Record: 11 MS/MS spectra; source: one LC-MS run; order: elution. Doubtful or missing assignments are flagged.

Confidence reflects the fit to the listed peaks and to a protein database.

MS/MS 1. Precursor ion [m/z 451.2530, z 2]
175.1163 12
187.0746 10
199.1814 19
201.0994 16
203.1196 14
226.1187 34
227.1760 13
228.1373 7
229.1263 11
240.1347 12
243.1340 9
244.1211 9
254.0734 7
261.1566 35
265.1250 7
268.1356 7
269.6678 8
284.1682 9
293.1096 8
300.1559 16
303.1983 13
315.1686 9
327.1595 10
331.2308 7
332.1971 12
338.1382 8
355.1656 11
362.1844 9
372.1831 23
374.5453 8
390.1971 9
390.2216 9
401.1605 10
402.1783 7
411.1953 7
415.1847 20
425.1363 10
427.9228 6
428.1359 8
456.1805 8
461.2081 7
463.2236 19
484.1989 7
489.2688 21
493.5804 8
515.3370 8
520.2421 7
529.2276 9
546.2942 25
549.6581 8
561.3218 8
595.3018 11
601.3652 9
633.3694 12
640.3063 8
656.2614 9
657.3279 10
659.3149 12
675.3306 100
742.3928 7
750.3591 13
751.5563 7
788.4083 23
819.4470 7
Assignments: 261.1566 is y2 +NK; 390.1971 is y3 +E; 489.2688 is y4 +V; 546.2942 is y5 +G; 675.3306 is y6 +E; 788.4083 is y7 +L; 227.1760 is b2 +LL; 372.1831 is y3-H2O; 657.3279 is y6-H2O; 199.1814 is a2; 300.1559 is int LEG; 415.1847 is int EGVE
Peptide candidates:
1) LLEGVENK - confident

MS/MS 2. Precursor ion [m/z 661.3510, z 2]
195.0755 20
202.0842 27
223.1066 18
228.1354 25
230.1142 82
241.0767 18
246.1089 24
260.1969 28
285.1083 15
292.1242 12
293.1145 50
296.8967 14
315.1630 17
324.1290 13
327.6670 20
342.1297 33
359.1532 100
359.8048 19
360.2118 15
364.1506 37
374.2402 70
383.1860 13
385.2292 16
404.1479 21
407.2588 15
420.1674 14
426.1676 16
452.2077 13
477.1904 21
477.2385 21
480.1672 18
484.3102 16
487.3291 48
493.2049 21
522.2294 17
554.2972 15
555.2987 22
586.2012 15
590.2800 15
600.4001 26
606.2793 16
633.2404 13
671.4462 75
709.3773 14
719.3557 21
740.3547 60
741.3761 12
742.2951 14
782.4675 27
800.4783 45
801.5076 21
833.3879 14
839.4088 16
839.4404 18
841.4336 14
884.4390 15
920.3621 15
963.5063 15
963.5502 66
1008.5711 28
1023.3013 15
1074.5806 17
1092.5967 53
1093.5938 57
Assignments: 260.1969 is y2 +IK; 374.2402 is y3 +N; 487.3291 is y4 +L; 671.4462 is y6 +AL; 800.4783 is y7 +E; 963.5502 is y8 +Y; 1092.5967 is y9 +E; 230.1142 is b2 +TQ; 359.1532 is b3 +E; 782.4675 is y7-H2O; 1074.5806 is y9-H2O; 342.1297 is b3-NH3; 228.1354 is int LN; 293.1145 is int EY; 364.1506 is int YEA; 477.2385 is int YEAL; 1093.5938 is y9 isotope
Peptide candidates:
1) TQEYEALLNIK - confident

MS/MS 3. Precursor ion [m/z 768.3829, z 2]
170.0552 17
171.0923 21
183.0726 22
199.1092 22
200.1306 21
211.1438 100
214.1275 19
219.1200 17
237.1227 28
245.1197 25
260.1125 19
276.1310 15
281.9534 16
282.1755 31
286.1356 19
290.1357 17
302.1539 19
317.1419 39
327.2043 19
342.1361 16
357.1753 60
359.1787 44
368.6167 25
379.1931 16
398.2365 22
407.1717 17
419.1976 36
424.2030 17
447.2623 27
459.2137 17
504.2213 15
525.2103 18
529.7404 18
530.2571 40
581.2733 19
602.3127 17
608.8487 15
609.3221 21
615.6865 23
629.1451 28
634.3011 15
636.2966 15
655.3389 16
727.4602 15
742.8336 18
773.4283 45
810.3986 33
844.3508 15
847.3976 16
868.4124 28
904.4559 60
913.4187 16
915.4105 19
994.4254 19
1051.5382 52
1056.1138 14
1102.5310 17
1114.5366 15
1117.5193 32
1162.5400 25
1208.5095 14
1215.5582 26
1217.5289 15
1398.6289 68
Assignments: 773.4283 is y7; 904.4559 is y8 +M; 1051.5382 is y9 +F; 286.1356 is b3 +GDL; 357.1753 is b4 +A; 245.1197 is y2-NH3
Peptide candidates:
1) GDLAQFMVQNGLSR - likely

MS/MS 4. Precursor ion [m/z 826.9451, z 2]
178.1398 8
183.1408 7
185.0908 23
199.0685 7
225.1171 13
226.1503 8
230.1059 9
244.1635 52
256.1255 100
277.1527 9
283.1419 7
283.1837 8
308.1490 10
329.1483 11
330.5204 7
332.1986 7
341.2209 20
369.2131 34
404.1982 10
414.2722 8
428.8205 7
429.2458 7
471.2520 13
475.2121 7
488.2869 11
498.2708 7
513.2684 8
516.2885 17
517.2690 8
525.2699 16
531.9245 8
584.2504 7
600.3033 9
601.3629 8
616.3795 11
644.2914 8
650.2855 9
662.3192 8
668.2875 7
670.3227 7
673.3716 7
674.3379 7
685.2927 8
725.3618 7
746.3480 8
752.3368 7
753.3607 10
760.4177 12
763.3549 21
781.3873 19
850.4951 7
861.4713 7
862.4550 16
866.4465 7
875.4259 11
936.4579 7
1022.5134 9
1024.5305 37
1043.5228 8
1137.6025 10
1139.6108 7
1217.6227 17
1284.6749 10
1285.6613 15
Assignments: 244.1635 is y2 +PK; 414.2722 is y4 +GL; 760.4177 is y8; 861.4713 is y9 +T; 1024.5305 is y10 +Y; 1137.6025 is y11 +I; 1284.6749 is y12 +F; 185.0908 is b2 +SP; 256.1255 is b3 +A; 369.2131 is b4 +I; 516.2885 is b5 +F; 498.2708 is b5-H2O; 488.2869 is a5; 332.1986 is int AIF; 429.2458 is int PAIF; 525.2699 is int FIYT
Peptide candidates:
1) SPAIFIYTSGTTGLPK - confident

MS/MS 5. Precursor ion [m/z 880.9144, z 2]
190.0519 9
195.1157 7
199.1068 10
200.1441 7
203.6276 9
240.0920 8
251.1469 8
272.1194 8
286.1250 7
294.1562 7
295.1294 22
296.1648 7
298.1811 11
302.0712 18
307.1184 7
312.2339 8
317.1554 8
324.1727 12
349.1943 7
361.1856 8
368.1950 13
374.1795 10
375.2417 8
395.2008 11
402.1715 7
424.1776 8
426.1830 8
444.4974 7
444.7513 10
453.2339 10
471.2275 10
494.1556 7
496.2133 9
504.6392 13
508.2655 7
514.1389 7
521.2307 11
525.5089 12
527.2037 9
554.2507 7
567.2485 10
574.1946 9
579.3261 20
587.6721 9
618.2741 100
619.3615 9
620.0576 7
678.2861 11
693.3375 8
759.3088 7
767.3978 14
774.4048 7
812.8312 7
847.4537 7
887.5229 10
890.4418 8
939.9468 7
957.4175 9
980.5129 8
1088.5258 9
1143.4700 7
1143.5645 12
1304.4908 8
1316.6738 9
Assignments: 295.1294 is y2 +FE; 424.1776 is y3 +E; 521.2307 is y4 +P; 618.2741 is y5 +P; 395.2008 is b4; 579.3261 is b6 +LA; 767.3978 is b8 +GM; 980.5129 is b10 +NV; 1143.5645 is b11 +Y; 471.2275 is int PPEF
Peptide candidates:
1) GHTVLAGMNVYPPEFE - confident

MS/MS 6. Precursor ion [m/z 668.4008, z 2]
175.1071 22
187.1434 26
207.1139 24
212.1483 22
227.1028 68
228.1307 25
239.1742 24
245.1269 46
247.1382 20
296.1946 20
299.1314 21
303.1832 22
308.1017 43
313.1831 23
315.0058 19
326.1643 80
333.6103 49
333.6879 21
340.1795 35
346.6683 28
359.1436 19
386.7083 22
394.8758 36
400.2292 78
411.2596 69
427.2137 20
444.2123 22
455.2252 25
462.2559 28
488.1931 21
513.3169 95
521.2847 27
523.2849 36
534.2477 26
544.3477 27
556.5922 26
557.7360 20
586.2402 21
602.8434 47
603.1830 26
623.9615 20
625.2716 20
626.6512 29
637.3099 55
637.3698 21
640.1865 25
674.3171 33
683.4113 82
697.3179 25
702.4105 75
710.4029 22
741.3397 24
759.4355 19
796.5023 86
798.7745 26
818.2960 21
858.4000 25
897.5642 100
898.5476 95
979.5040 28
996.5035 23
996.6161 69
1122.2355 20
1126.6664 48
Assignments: 303.1832 is y3 +GAR; 400.2292 is y4 +P; 513.3169 is y5 +L; 683.4113 is y7 +GI; 796.5023 is y8 +L; 897.5642 is y9 +T; 996.6161 is y10 +V; 710.4029 is b7
Peptide candidates:
1) LPEVTLGILPGAR - confident

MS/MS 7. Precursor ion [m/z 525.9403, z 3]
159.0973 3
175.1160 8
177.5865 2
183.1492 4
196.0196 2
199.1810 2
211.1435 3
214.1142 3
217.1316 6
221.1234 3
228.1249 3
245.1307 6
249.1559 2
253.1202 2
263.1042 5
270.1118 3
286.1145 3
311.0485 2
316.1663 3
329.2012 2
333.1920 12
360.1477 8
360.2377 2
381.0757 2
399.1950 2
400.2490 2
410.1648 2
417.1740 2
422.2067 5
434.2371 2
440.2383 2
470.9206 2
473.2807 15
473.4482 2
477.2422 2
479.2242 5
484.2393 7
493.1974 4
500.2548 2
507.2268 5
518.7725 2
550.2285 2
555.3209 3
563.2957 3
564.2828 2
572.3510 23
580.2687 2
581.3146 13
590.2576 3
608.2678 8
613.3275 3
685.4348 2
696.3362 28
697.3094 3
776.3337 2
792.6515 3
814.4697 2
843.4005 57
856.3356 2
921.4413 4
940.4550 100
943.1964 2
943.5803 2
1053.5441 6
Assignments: 175.1160 is y1 +R; 473.2807 is y4 +NIA; 572.3510 is y5 +V; 685.4348 is y6 +I; 814.4697 is y7 +E; 286.1145 is b3 +NGN; 399.1950 is b4 +I; 500.2548 is b5 +T; 555.3209 is y5-NH3
Peptide candidates:
1) NGNITFDEIVNIAR - probable

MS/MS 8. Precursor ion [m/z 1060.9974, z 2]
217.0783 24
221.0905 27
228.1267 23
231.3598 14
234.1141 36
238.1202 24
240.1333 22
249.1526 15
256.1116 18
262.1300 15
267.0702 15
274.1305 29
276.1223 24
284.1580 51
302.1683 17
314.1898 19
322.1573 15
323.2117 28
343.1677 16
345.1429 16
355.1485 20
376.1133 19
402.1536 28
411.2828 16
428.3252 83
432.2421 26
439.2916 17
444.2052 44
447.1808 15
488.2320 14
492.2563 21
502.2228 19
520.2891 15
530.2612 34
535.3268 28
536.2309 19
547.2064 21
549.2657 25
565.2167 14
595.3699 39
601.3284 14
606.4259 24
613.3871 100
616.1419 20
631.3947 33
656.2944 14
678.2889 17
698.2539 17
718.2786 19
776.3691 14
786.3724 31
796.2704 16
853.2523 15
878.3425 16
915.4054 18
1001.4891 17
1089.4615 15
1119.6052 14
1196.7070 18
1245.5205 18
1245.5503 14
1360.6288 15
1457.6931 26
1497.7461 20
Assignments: 1245.5503 is y11; 1457.6931 is y13 +VI; 221.0905 is b2 +GY; 565.2167 is b5 +TDQ; 547.2064 is b5-H2O
Peptide candidates:
1) GYTDQVVIGMDVAASEFYR - unlikely

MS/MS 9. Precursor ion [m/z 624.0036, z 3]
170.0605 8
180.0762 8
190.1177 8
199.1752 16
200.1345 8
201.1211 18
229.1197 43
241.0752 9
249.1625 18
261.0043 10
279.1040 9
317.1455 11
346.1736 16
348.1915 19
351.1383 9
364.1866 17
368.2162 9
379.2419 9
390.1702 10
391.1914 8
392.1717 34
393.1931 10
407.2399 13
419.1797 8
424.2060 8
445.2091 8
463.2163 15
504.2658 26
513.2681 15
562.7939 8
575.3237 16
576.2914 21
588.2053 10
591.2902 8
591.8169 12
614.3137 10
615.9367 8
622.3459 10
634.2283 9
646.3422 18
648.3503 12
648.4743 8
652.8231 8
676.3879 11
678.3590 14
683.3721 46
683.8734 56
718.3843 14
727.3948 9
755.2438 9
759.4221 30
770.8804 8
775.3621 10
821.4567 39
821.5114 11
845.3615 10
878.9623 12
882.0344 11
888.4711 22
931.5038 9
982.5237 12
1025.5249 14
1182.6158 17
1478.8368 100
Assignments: 391.1914 is y3 +SER; 575.3237 is y5 +AI; 646.3422 is y6 +A; 759.4221 is y7 +L; 888.4711 is y8 +E; 1025.5249 is y9 +H; 513.2681 is y9^2; 562.7939 is y10^2 +V; 683.3721 is y13^2 +AIG; 1478.8368 is y14 +L; 821.4567 is y15^2 +Y; 878.9623 is y16^2 +D; 229.1197 is b2 +LD; 392.1717 is b3 +Y; 576.2914 is b5 +LA; 982.5237 is b9; 648.3503 is b12^2 +ELA; 683.8734 is b13^2 +A; 504.2658 is y9-H2O^2; 201.1211 is a2; 364.1866 is a3; 348.1915 is int YLA; 407.2399 is int IGVH; 463.2163 is int DYLA
Peptide candidates:
1) LDYLAIGVHELAAISER - confident

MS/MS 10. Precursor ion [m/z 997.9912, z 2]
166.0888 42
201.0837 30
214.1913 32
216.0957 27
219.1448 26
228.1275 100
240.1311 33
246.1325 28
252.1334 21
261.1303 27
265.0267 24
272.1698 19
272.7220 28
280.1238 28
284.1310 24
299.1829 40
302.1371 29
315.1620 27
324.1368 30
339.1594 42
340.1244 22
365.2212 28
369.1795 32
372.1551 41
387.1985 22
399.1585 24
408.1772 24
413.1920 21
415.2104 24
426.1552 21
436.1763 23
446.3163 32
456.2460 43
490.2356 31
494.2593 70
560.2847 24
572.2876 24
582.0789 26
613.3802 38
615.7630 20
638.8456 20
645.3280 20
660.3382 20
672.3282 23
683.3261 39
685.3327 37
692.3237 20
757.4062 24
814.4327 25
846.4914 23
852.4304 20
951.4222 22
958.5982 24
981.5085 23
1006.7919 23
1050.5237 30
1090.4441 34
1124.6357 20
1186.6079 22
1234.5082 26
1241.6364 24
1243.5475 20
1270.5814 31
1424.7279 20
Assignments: 365.2212 is y3 +AFK; 494.2593 is y4 +E; 1050.5237 is y8; 456.2460 is b4; 814.4327 is b8
Peptide candidates:
1) VQLDSAISMELWQEAFK - unlikely
2) TTTPSRYPQHTRHEAGR - unlikely
Different peptides fit this precursor.

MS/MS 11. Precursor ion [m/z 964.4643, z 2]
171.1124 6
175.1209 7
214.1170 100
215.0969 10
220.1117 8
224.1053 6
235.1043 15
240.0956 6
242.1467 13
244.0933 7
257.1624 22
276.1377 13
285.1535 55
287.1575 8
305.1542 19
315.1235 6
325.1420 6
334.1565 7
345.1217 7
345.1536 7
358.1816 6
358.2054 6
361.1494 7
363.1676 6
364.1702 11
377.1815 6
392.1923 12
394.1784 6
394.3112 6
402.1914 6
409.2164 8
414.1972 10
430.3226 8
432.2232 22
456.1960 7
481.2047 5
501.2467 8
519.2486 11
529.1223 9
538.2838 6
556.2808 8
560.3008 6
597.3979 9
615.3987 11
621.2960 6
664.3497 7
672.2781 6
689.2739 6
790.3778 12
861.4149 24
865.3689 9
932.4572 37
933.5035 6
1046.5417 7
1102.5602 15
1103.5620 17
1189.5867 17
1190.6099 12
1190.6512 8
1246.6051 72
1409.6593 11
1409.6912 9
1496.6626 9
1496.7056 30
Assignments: 175.1209 is y1 +R; 409.2164 is y3 +SF; 556.2808 is y4 +F; 790.3778 is y6 +SF; 861.4149 is y7 +A; 932.4572 is y8 +A; 1102.5602 is y10 +GL; 1189.5867 is y11 +S; 1246.6051 is y12 +G; 1409.6912 is y13 +Y; 1496.7056 is y14 +S; 214.1170 is b2 +(carb)-IG; 285.1535 is b3 +A; 432.2232 is b4 +F; 519.2486 is b5 +S; 305.1542 is y2-NH3; 392.1923 is y3-NH3; 538.2838 is y4-H2O; 501.2467 is b5-H2O; 865.3689 is b9-H2O; 257.1624 is a3; 171.1124 is int GL; 235.1043 is int FS; 242.1467 is int GLA; 377.1815 is int AASF; 1103.5620 is y10 isotope
Peptide candidates:
1) (carb)-IGAFSYGSGLAASFFSFR - probable

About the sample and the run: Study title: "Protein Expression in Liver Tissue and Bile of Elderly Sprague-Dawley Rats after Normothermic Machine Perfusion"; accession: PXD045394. The sample was prepared from Rattus norvegicus. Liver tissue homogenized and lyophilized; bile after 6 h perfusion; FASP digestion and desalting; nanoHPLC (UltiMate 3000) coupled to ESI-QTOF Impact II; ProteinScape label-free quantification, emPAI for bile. Sample conditions: strain: Sprague-Dawley; material: liver tissue. enzyme=trypsin. The mass spectrometer was impact II.